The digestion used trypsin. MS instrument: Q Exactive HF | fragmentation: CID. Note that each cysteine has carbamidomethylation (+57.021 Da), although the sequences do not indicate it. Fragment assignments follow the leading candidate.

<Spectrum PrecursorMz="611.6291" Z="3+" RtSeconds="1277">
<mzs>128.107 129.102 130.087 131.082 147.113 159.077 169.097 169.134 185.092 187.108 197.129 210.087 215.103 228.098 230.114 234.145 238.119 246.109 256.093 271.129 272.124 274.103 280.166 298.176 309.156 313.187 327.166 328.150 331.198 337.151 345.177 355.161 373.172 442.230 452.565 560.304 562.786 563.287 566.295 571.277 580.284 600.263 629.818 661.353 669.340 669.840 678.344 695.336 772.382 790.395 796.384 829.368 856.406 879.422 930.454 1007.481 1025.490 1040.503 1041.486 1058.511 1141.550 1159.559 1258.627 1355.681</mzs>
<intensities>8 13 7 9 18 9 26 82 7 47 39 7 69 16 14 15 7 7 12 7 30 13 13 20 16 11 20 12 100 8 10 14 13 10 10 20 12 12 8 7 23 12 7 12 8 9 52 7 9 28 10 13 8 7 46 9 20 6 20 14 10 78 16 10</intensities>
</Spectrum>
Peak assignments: none made
Peptide: no reliable match
Measured neutral mass: 1831.865 Da